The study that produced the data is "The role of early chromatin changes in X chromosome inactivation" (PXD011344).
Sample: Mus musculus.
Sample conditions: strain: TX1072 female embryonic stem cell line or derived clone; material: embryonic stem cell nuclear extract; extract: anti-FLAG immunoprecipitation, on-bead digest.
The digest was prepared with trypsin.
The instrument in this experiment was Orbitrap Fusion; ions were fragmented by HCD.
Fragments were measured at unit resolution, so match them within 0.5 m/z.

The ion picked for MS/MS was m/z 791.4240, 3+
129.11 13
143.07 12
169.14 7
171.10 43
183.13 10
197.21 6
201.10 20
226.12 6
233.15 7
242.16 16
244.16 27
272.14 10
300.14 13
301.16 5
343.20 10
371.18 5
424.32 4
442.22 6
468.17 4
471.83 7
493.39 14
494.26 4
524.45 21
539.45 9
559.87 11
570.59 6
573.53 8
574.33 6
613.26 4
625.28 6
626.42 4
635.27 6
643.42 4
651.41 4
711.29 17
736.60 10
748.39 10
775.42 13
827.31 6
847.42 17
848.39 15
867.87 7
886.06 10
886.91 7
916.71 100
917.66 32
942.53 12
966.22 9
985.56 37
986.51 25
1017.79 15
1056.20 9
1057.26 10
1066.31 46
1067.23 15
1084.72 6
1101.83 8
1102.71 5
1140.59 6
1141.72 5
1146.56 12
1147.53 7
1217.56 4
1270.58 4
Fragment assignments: [(916.71, "y17++"), (1066.31, "y20++"), (171.10, "b2"), (985.56, "y9"), (244.16, "y2"), (986.51, "y9 iso1"), (711.29, "y20+++"), (242.16, "b3"), (1017.79, "y19++"), (493.39, "y9++"), (775.42, "y7"), (129.11, "y1-H2O"), (143.07, "a2"), (1057.26, "y20-H2O++"), (343.20, "y3"), (966.22, "y18++"), (1056.20, "b21-H2O++"), (1101.83, "y21++"), (867.87, "y16++"), (442.22, "b5"), (226.12, "y2-H2O"), (1084.72, "y10"), (1270.58, "b13-H2O")]
Candidate: VAAPCVPPSSHELVPITTETVPK (high)
Elemental formula: C106H174N26O33S | Precursor error: +1.9 ppm | Intensity explained: 55% | Bonds covered: 11 of 22 | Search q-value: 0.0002 | From protein: Tensin-1 (Tns1, E9Q0S6) | Protein's organism: Mus musculus